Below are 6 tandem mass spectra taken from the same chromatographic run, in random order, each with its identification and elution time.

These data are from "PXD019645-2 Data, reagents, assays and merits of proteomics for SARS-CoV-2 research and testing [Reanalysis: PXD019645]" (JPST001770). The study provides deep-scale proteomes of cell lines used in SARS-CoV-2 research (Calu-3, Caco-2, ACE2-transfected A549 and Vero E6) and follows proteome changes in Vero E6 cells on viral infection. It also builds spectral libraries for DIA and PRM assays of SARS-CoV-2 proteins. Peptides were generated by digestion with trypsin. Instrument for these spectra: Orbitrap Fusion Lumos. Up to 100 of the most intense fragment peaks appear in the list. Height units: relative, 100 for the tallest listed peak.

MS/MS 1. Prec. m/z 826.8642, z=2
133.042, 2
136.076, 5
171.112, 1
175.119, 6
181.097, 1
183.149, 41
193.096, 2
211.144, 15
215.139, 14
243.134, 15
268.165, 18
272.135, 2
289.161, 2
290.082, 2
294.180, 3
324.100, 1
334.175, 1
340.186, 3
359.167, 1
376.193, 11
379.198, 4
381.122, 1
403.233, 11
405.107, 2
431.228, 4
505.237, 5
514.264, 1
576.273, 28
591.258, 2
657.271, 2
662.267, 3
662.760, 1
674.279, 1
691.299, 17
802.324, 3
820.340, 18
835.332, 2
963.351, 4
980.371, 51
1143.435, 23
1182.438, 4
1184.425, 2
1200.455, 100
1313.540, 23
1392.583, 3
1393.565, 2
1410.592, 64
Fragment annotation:
m/z 133.042: imm C(cam)
m/z 136.076: imm Y
m/z 171.112: int(LG)
m/z 175.119: y1
m/z 183.149: int(PL-CO)
m/z 211.144: int(PL)
m/z 215.139: a2
m/z 243.134: b2
m/z 268.165: int(PLG)
m/z 272.135: y2-NH3
m/z 289.161: y2
m/z 290.082: int(C[Carbamidomethyl]E)
m/z 324.100: int(YC[Carbamidomethyl])
m/z 334.175: int(LGY)
m/z 340.186: b3
m/z 359.167: y3-NH3
m/z 376.193: y3
m/z 381.122: int(GYC[Carbamidomethyl])
m/z 405.107: int(C[Carbamidomethyl]ED)
m/z 431.228: int(PLGY)
m/z 505.237: y4
m/z 576.273: y5
m/z 591.258: int(PLGYC[Carbamidomethyl])
m/z 657.271: y11²⁺
m/z 674.279: y6-NH3
m/z 691.299: y6
m/z 802.324: y7-H2O
m/z 820.340: y7
m/z 963.351: y8-NH3
m/z 980.371: y8
m/z 1143.435: y9
m/z 1182.438: y10-H2O
m/z 1200.455: y10
m/z 1313.540: y11
m/z 1392.583: y12-H2O
m/z 1393.565: y12-NH3
m/z 1410.592: y12
Candidate sequences:
- IEPLGYC[Carbamidomethyl]EDAESNR (secure, 99%)
RT (min): 8.6

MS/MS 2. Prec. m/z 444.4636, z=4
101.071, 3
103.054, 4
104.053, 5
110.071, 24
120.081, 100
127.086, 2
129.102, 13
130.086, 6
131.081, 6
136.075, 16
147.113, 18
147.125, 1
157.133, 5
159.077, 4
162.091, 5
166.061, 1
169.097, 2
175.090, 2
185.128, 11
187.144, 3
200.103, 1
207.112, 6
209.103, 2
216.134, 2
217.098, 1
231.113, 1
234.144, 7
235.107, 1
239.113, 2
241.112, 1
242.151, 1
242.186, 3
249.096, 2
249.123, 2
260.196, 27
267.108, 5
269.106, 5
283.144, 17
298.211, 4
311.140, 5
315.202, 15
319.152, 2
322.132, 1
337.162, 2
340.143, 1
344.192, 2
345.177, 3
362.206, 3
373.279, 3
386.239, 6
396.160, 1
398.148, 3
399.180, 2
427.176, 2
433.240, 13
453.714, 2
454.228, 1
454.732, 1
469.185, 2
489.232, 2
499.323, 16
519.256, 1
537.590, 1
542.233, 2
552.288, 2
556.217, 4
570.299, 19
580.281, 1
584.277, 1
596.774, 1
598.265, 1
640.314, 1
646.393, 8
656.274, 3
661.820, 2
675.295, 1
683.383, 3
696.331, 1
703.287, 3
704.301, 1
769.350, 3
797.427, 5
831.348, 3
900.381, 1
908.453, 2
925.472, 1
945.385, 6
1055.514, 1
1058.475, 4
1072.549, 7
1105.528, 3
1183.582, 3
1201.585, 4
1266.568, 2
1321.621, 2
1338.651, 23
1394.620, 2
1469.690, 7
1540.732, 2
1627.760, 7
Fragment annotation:
m/z 101.071: imm Q
m/z 104.053: imm M
m/z 110.071: imm H
m/z 120.081: imm F
m/z 129.102: y1-H2O
m/z 130.086: y1-NH3
m/z 131.081: int(SA-CO)
m/z 147.113: y1
m/z 159.077: int(SA)
m/z 200.103: int(AQ)
m/z 207.112: a2
m/z 209.103: int(HA)
m/z 216.134: y2-H2O
m/z 217.098: b2-H2O
m/z 234.144: y2
m/z 235.107: b2
m/z 239.113: int(HE-CO)
m/z 241.112: int(MH-CO)
m/z 249.096: int(HE-H2O)
m/z 267.108: int(HE)
m/z 269.106: int(MH)
m/z 337.162: int(HAQ)
m/z 340.143: int(AMH)
m/z 344.192: y3-H2O
m/z 345.177: y3-NH3
m/z 362.206: y3
m/z 398.148: int(MHE)
m/z 427.176: int(SAMH)
m/z 433.240: y4
m/z 454.732: y8-NH3²⁺
m/z 469.185: int(AMHE)
m/z 542.233: int(HEFQ)
m/z 552.288: y5-H2O
m/z 570.299: y5
m/z 675.295: a6
m/z 683.383: y6
m/z 703.287: b6
m/z 797.427: y7
m/z 908.453: y8-NH3
m/z 1072.549: y9
m/z 1183.582: y10-H2O
m/z 1201.585: y10
m/z 1321.621: y11-NH3
m/z 1338.651: y11
m/z 1469.690: y12
m/z 1540.732: y13
m/z 1627.760: y14
Candidate sequences:
- FSAMHEFQNLHAQSK (secure, 99%)
RT (min): 7.6

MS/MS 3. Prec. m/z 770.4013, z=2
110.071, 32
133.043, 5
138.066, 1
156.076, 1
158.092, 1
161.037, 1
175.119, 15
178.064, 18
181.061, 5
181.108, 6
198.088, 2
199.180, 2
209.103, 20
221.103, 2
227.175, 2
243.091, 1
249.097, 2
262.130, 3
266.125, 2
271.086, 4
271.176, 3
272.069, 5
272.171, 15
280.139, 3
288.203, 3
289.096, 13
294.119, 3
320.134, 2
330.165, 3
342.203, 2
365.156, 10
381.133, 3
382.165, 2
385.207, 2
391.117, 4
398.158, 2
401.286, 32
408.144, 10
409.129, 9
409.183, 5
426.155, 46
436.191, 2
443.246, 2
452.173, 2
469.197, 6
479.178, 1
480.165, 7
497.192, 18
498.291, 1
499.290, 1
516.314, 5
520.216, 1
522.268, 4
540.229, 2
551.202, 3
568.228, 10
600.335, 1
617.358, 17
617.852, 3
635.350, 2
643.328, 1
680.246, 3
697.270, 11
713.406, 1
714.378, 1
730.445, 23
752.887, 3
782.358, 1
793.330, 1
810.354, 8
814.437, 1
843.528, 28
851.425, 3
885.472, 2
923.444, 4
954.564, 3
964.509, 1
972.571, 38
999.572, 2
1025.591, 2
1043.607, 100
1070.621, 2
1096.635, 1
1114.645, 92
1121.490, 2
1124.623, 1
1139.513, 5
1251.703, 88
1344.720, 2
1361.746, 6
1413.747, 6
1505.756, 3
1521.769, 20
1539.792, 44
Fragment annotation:
m/z 110.071: imm H
m/z 133.043: a1
m/z 158.092: y1-NH3
m/z 175.119: y1
m/z 181.108: int(HA-CO)
m/z 199.180: int(II-CO)
m/z 209.103: int(HA)
m/z 227.175: int(II)
m/z 266.125: int(QH)
m/z 271.086: b2-H2O
m/z 271.176: y2-NH3
m/z 272.069: b2-NH3
m/z 280.139: int(HAA)
m/z 288.203: y2
m/z 289.096: b2
m/z 330.165: int(ITD)
m/z 342.203: int(DLL)
m/z 385.207: int(AAEI)
m/z 398.158: a3
m/z 401.286: y3
m/z 408.144: b3-H2O
m/z 409.129: b3-NH3
m/z 409.183: int(HAAE)
m/z 426.155: b3
m/z 443.246: int(IITD)
m/z 469.197: a4
m/z 479.178: b4-H2O
m/z 480.165: b4-NH3
m/z 497.192: b4
m/z 499.290: y4-NH3
m/z 516.314: y4
m/z 551.202: b5-NH3
m/z 568.228: b5
m/z 600.335: y5-NH3
m/z 617.358: y5
m/z 680.246: b6-NH3
m/z 697.270: b6
m/z 730.445: y6
m/z 782.358: a7
m/z 793.330: b7-NH3
m/z 810.354: b7
m/z 843.528: y7
m/z 923.444: b8
m/z 954.564: y8-H2O
m/z 972.571: y8
m/z 1025.591: y9-H2O
m/z 1043.607: y9
m/z 1096.635: y10-H2O
m/z 1114.645: y10
m/z 1139.513: b10
m/z 1251.703: y11
m/z 1361.746: y12-H2O
m/z 1539.792: precursor
Candidate sequences:
- C[Carbamidomethyl]QHAAEIITDLLR (secure, 99%)
RT (min): 12.7

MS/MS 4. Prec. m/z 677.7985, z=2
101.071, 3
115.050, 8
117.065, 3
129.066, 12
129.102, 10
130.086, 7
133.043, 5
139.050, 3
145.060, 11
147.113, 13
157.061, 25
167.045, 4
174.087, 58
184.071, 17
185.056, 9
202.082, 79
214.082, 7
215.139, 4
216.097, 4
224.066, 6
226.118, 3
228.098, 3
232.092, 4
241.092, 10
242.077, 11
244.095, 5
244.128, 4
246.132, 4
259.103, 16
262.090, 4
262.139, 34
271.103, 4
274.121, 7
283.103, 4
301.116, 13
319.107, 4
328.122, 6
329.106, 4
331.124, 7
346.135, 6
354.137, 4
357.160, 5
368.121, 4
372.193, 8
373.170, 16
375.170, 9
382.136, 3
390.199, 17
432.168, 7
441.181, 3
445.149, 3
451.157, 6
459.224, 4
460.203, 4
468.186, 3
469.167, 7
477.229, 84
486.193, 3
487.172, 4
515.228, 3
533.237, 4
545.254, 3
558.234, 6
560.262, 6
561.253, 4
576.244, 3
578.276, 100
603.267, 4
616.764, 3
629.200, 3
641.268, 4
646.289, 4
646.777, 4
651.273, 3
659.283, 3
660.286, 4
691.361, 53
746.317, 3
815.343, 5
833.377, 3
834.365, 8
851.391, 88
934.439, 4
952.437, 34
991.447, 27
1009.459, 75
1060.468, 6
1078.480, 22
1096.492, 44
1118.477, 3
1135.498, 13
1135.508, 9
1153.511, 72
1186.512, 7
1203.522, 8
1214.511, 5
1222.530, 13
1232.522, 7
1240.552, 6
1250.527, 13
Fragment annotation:
m/z 101.071: imm Q
m/z 117.065: int(SG-CO)
m/z 129.102: y1-H2O
m/z 130.086: y1-NH3
m/z 133.043: imm C(cam)
m/z 145.060: int(SG)
m/z 147.113: y1
m/z 174.087: a2
m/z 184.071: b2-H2O
m/z 185.056: b2-NH3
m/z 202.082: b2
m/z 214.082: int(SGS-H2O)
m/z 215.139: int(LT)
m/z 216.097: int(SQ)
m/z 232.092: int(SGS)
m/z 241.092: b3-H2O
m/z 242.077: b3-NH3
m/z 244.128: y2-H2O
m/z 259.103: b3
m/z 262.139: y2
m/z 274.121: int(C[Carbamidomethyl]L)
m/z 319.107: int(GTC[Carbamidomethyl])
m/z 328.122: b4-H2O
m/z 329.106: b4-NH3
m/z 331.124: int(SQD)
m/z 346.135: b4
m/z 357.160: int(TC[Carbamidomethyl]L-H2O)
m/z 373.170: y3-NH3
m/z 375.170: int(TC[Carbamidomethyl]L)
m/z 390.199: y3
m/z 460.203: y4-NH3
m/z 477.229: y4
m/z 486.193: b6-H2O
m/z 560.262: y5-H2O
m/z 561.253: y5-NH3
m/z 578.276: y5
m/z 691.361: y6
m/z 833.377: y7-H2O
m/z 834.365: y7-NH3
m/z 851.391: y7
m/z 952.437: y8
m/z 991.447: y9-H2O
m/z 1009.459: y9
m/z 1078.480: y10-H2O
m/z 1096.492: y10
m/z 1135.508: y11-H2O
m/z 1153.511: y11
m/z 1222.530: y12-H2O
m/z 1240.552: y12
Candidate sequences:
- NSGSGTC[Carbamidomethyl]LTSQDK (secure, 99%)
RT (min): 3.5

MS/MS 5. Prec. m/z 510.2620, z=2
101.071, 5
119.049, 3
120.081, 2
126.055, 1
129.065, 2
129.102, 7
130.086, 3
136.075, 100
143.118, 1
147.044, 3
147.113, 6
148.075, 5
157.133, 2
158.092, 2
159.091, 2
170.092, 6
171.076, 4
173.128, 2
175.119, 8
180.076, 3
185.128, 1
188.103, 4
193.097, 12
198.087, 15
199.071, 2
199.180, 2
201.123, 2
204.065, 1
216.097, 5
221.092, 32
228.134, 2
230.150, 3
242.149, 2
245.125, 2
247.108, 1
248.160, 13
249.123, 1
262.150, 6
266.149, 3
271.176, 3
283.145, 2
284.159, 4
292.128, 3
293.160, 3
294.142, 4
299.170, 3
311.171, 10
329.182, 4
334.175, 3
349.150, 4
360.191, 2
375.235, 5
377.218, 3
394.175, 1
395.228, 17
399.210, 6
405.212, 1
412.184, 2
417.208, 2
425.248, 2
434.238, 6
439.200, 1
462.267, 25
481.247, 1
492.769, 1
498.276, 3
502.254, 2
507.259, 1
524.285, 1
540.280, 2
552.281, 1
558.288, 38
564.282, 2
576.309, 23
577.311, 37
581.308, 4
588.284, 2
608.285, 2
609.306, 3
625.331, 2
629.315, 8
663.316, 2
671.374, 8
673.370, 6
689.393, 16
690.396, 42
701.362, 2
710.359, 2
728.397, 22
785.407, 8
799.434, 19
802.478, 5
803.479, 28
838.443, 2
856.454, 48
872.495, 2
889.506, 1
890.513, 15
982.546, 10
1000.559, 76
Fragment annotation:
m/z 120.081: imm F
m/z 129.102: y1-H2O
m/z 130.086: y1-NH3
m/z 136.075: imm Y
m/z 147.113: y1
m/z 193.097: a2
m/z 221.092: b2
m/z 230.150: y2-H2O
m/z 242.149: int(AGI)
m/z 248.160: y2
m/z 292.128: b3
m/z 299.170: int(GAGI)
m/z 334.175: int(GIY)
m/z 349.150: b4
m/z 377.218: y3-H2O
m/z 394.175: int(YFT-H2O)
m/z 395.228: y3
m/z 405.212: int(AGIY)
m/z 412.184: int(YFT)
m/z 481.247: int(GIYF)
m/z 540.280: y4-H2O
m/z 558.288: y4
m/z 671.374: y5
m/z 728.397: y6
m/z 799.434: y7
m/z 838.443: y8-H2O
m/z 856.454: y8
Candidate sequences:
- YGAGIYFTK (secure, 99%)
RT (min): 9.4

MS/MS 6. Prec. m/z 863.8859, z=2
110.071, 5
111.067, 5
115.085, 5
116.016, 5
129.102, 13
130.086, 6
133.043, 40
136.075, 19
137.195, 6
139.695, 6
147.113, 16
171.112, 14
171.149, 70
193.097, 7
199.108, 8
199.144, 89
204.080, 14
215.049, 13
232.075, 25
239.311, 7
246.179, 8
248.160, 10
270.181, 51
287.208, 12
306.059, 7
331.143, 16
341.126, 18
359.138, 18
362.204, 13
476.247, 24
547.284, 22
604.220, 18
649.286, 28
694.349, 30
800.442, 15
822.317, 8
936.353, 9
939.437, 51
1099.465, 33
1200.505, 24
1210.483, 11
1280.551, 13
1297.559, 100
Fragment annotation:
m/z 129.102: y1-H2O
m/z 130.086: y1-NH3
m/z 133.043: imm C(cam)
m/z 147.113: y1
m/z 171.112: int(VA)
m/z 171.149: a2
m/z 199.108: int(PT)
m/z 199.144: b2
m/z 204.080: int(AC[Carbamidomethyl]-CO)
m/z 232.075: int(AC[Carbamidomethyl])
m/z 248.160: y2
m/z 270.181: b3
m/z 331.143: int(VAC[Carbamidomethyl])
m/z 341.126: int(C[Carbamidomethyl]PT-H2O)
m/z 359.138: int(C[Carbamidomethyl]PT)
m/z 362.204: y3
m/z 476.247: y4
m/z 547.284: y5
m/z 604.220: int(PTC[Carbamidomethyl]GGM)
m/z 649.286: y12²⁺
m/z 694.349: y6
m/z 939.437: y9
m/z 1099.465: y10
m/z 1200.505: y11
m/z 1280.551: y12-NH3
m/z 1297.559: y12
Candidate sequences:
- VVAC[Carbamidomethyl]PTC[Carbamidomethyl]GGMFANNTK (secure, 99%)
RT (min): 8.6